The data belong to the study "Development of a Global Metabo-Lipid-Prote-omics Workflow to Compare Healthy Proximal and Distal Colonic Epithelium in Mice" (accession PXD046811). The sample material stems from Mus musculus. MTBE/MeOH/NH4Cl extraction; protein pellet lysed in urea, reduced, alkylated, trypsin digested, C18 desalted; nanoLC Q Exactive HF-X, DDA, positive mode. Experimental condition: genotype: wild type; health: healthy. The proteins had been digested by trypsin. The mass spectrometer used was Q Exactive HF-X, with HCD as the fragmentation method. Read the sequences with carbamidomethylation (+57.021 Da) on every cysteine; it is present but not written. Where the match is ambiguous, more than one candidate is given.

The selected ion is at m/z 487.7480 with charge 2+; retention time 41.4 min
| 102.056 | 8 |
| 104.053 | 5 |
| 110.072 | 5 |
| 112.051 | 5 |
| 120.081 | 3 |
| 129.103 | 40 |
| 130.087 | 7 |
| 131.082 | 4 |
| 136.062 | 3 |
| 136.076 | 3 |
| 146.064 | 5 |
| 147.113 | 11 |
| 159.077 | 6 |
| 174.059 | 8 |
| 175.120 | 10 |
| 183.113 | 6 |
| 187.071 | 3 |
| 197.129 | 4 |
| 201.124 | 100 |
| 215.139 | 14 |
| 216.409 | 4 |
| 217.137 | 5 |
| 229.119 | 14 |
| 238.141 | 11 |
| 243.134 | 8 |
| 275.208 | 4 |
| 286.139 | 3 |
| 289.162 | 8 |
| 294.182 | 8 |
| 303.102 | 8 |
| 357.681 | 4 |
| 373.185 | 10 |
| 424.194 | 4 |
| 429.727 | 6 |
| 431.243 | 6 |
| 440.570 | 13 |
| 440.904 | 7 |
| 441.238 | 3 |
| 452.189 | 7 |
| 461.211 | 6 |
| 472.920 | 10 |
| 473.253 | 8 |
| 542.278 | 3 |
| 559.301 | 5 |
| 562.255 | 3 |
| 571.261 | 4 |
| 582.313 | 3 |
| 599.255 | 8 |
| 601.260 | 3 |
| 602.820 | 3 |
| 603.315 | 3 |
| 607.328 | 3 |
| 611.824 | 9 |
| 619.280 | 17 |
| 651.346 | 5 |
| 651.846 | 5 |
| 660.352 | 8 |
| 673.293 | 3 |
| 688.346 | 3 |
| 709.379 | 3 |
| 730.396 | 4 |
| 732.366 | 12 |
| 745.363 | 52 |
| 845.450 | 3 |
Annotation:
y1 +R	175.120
y2 +N	289.162
y4 +GD	461.211
y5 +T	562.255
y6 +G	619.280
y7 +L	732.366
y8 +L	845.450
b2 +EL	243.134
y7-H2O 2+	357.681
a1	102.056
a2	215.139
Likeliest peptide: ELLGTGDNR - 99%
Mods: none; Mass error: -1.5 ppm; Share of listed intensity explained: 16%; Bonds covered: 7 of 8; From protein: Proenkephalin-A (Penk, P22005); Precursor neutral mass: 973.481 Da; Order not shown by the fragments: G6-D7